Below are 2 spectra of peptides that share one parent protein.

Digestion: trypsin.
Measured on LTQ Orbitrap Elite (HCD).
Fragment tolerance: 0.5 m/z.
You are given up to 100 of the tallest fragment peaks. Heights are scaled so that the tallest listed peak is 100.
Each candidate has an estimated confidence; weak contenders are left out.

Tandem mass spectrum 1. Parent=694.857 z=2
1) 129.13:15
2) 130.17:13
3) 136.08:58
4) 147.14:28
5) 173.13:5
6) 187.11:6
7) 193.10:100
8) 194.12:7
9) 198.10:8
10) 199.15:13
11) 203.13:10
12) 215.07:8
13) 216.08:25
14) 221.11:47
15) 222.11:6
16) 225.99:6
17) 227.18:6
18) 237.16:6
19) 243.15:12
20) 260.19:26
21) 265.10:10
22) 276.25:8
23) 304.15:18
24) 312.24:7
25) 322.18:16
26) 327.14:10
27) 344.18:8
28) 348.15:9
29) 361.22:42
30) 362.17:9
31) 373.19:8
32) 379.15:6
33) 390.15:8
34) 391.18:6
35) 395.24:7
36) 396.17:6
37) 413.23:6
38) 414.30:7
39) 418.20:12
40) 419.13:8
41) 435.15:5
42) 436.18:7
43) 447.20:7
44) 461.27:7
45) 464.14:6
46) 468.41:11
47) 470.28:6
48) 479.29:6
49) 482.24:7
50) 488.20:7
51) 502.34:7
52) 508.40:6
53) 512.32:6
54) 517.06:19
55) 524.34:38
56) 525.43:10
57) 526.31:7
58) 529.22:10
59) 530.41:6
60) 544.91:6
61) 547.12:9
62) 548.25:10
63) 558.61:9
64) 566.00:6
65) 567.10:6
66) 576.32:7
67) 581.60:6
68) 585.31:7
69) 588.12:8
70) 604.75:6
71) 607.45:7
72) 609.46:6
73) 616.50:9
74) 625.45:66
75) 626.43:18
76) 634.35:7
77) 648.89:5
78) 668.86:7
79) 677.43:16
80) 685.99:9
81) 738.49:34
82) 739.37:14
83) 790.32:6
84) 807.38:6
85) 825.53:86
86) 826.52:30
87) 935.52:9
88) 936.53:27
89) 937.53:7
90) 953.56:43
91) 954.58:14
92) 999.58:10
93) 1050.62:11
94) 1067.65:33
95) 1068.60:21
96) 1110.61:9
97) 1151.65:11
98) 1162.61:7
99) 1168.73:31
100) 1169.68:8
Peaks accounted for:
m/z 129.13: y1-H2O
m/z 136.08: imm(Y)
m/z 147.14: y1
m/z 193.10: a2
m/z 203.13: b2-H2O
m/z 221.11: b2
m/z 243.15: y2-NH3
m/z 260.19: y2
m/z 304.15: b3-H2O
m/z 322.18: b3
m/z 344.18: y3-NH3
m/z 361.22: y3
m/z 362.17: y3 M+1
m/z 413.23: y7^2+
m/z 418.20: b4-H2O
m/z 436.18: b4
m/z 468.41: y8-H2O^2+
m/z 524.34: y4
m/z 525.43: y4 M+1
m/z 607.45: y5-H2O
m/z 625.45: y5
m/z 626.43: y5 M+1
m/z 634.35: b6-NH3
m/z 685.99: precursor-H2O^2+
m/z 738.49: y6
m/z 739.37: y6 M+1
m/z 825.53: y7
m/z 826.52: y7 M+1
m/z 935.52: y8-H2O
m/z 936.53: y8-NH3
m/z 937.53: y8-NH3 M+1
m/z 953.56: y8
m/z 954.58: y8 M+1
m/z 1050.62: y9-NH3
m/z 1067.65: y9
m/z 1068.60: y9 M+1
m/z 1151.65: y10-NH3
m/z 1168.73: y10
m/z 1169.68: y10 M+1
Interpretation: GYTNQSITYTLK
Confidence: secure

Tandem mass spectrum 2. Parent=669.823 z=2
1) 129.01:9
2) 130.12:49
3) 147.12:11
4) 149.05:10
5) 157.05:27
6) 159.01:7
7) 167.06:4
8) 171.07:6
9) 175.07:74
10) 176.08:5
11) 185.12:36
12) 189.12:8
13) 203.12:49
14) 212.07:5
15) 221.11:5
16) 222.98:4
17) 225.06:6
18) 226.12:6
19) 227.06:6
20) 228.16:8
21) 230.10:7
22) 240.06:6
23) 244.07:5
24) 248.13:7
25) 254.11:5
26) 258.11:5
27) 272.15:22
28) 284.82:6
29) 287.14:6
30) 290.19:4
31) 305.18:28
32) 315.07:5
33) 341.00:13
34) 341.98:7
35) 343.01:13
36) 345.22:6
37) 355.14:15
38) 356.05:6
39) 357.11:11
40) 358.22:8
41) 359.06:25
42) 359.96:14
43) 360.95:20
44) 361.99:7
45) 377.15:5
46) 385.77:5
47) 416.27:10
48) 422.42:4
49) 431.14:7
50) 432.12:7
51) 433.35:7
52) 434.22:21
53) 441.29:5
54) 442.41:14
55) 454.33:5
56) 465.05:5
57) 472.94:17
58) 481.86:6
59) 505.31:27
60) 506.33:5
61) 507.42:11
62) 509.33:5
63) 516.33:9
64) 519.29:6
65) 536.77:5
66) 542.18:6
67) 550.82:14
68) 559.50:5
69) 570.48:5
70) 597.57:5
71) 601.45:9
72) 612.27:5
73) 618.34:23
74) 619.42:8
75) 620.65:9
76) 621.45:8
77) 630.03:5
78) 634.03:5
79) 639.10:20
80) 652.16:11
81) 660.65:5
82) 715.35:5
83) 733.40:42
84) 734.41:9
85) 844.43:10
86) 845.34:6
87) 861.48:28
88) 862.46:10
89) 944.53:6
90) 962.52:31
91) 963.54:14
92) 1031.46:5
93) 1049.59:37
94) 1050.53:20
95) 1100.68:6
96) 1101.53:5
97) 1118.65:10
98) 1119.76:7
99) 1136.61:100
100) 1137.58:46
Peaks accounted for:
m/z 130.12: y1-NH3
m/z 147.12: y1
m/z 175.07: a2
m/z 185.12: b2-H2O
m/z 203.12: b2
m/z 248.13: y2
m/z 272.15: b3-H2O
m/z 290.19: b3
m/z 305.18: y3
m/z 377.15: b4
m/z 416.27: y4-H2O
m/z 434.22: y4
m/z 472.94: y9-H2O^2+
m/z 505.31: y5
m/z 506.33: y5 M+1
m/z 516.33: y10-H2O^2+
m/z 601.45: y6-NH3
m/z 618.34: y6
m/z 715.35: y7-H2O
m/z 733.40: y7
m/z 734.41: y7 M+1
m/z 844.43: y8-NH3
m/z 845.34: y8-NH3 M+1
m/z 861.48: y8
m/z 862.46: y8 M+1
m/z 944.53: y9-H2O
m/z 962.52: y9
m/z 963.54: y9 M+1
m/z 1031.46: y10-H2O
m/z 1049.59: y10
m/z 1050.53: y10 M+1
m/z 1118.65: y11-H2O
m/z 1119.76: y11-H2O M+1
m/z 1136.61: y11
m/z 1137.58: y11 M+1
Interpretation: TTSSTQDLAEGTK
Confidence: secure

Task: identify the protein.
cellulase (Ccel_0649, B8I7A6, Ruminiclostridium cellulolyticum).

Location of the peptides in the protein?
GYTNQSITYTLK (401-412), TTSSTQDLAEGTK (423-435).

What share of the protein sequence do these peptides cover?
25 of 532 amino acid residues (5%).